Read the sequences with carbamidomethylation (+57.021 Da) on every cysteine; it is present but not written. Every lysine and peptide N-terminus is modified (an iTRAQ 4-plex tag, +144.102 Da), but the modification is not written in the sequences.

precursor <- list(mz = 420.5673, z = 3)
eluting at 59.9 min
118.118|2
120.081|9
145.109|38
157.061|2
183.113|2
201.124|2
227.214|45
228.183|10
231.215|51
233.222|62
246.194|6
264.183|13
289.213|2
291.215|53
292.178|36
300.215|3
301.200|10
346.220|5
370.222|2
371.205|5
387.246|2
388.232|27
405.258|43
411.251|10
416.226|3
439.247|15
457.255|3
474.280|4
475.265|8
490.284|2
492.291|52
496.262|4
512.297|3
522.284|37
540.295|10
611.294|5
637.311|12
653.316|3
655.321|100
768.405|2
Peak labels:
655.321: b4
291.215: y1
492.291: y3
405.258: y2
145.109: whole tag
522.284: b3-H2O
292.178: b1
388.232: y2-NH3
439.247: b2
264.183: a1
637.311: b4-H2O
411.251: a2
540.295: b3
120.081: immonium F
475.265: y3-NH3
474.280: y3-H2O
512.297: a3
201.124: int(LS)
768.405: b5
183.113: int(LS-H2O)
387.246: y2-H2O
Peptide candidates:
  FFTDLSNK | almost certain
Molecular formula: C53[13C]6H90N12[15N]2O16
Monoisotopic mass: 1258.6801 Da
Matched intensity: 68%
Measured neutral mass: 1258.680 Da
Residues the ladder does not order: none

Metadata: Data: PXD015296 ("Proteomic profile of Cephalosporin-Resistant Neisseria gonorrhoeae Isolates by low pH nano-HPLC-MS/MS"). Sample species: Neisseria gonorrhoeae. The study compares the whole-cell proteomes of three extended-spectrum cephalosporin-resistant Neisseria gonorrhoeae clinical isolates with the susceptible reference strain ATCC 49226 to explore resistance mechanisms. All four strains were labelled with iTRAQ 4plex, mixed, and fractionated by high-pH reversed-phase chromatography before low-pH nano-LC-MS/MS. Conditions of this sample: material: cells; medium: GC agar; time: 20 h growth; extract: whole-cell lysate, tryptic peptides; itraq channels: reference strain ATCC 49226 (114) and three cephalosporin-resistant clinical isolates (115, 116, 117). Digestion enzyme: trypsin. The instrument in this experiment was Q Exactive.